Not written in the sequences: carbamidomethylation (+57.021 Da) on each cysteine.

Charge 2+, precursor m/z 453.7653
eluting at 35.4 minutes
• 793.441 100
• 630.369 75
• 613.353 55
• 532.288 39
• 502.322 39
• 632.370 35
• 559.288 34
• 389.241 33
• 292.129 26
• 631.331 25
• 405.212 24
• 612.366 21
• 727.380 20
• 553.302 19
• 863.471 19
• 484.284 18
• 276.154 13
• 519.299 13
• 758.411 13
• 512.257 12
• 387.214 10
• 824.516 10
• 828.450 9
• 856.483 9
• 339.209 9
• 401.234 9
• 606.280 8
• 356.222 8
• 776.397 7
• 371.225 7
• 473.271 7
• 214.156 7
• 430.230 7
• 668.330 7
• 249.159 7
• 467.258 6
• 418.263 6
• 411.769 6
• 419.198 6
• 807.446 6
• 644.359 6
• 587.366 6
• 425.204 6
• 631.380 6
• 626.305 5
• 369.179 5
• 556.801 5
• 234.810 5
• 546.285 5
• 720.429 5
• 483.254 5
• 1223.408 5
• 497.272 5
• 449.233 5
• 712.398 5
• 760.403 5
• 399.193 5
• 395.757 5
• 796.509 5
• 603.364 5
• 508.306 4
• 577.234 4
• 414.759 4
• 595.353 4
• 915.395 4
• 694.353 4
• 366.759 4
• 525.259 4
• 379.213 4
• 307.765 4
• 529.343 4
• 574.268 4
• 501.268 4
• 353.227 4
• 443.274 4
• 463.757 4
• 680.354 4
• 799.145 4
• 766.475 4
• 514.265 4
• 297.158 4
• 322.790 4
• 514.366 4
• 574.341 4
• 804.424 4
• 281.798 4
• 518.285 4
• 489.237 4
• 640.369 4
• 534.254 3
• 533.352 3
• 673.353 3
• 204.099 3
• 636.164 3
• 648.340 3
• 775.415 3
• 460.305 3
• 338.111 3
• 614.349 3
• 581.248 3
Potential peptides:
* IYQILEK, probability 80%
Explained peaks:
mz,ion
249.159,a2
276.154,y2
371.225,y3-H2O
389.241,y3
405.212,b3
501.268,b4-NH3
502.322,y4
612.366,y5-H2O
613.353,y5-NH3
614.349,b5-NH3
631.380,b5
793.441,y6

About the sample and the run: Digestion: trypsin. Data acquired on timsTOF Pro.